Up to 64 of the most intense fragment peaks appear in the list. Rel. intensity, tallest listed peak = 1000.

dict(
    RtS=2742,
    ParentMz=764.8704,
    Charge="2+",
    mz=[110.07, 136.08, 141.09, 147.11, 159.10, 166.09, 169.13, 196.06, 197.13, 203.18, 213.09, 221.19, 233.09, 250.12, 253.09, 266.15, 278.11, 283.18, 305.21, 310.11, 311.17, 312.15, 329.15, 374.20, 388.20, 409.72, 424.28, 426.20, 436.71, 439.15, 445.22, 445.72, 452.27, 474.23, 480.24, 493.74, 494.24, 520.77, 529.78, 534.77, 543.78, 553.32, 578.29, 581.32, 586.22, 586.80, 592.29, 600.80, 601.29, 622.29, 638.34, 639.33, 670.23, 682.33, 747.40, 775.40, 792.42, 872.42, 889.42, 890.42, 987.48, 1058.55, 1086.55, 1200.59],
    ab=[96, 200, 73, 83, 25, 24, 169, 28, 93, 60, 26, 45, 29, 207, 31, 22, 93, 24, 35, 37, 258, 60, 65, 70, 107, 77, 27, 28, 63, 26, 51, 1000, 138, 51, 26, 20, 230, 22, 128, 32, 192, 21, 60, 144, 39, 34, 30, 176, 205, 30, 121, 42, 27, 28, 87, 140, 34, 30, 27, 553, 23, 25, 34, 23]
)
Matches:
* [+304.2054]-FEGHDPVNYF, probability 99%
Modifications: an iTRAQ 8-plex tag on the N-terminus | Explained intensity: 80% | Protein: Lipocalin/cytosolic fatty-acid binding domain-containing protein (C7M84_008704, A0A3R7QN91) | Organism: Penaeus vannamei | Cleavage: one end was not made by the enzyme | Order taken from the database: none
Assigned peaks: {"166.09": "y(1)", "329.15": "y(2)", "452.27": "b(1)", "581.32": "b(2)", "638.34": "b(3)", "775.40": "b(4)", "890.42": "b(5)", "445.72": "b(5)(2+)", "987.48": "b(6)", "494.24": "b(6)(2+)", "1086.55": "b(7)", "543.78": "b(7)(2+)", "1200.59": "b(8)", "600.80": "b(8)(2+)", "682.33": "b(9)(2+)", "622.29": "y(5)-17", "872.42": "b(5)-18", "436.71": "b(5)-18(2+)", "534.77": "b(7)-18(2+)", "592.29": "b(8)-17(2+)", "424.28": "a(1)", "553.32": "a(2)", "747.40": "a(4)", "1058.55": "a(7)", "169.13": "int(PV-28)", "197.13": "int(PV)", "213.09": "int(DP)", "250.12": "int(NY-28)", "253.09": "int(HD)", "278.11": "int(NY)", "310.11": "int(GHD)", "311.17": "int(PVN)", "312.15": "int(DPV)", "426.20": "int(DPVN)", "439.15": "int(EGHD)", "474.23": "int(PVNY)", "110.07": "imm H", "136.08": "imm Y", "601.29": "b(8)(2+)+i"}

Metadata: The sample under study is from Penaeus vannamei. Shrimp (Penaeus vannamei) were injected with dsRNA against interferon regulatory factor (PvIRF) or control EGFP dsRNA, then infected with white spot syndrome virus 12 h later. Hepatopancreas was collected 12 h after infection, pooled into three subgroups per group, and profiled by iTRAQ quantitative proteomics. The sample: material: hepatopancreas; treatment: white spot syndrome virus infection; time: 12 h post infection. enzyme=trypsin. Instrument | Q Exactive HF.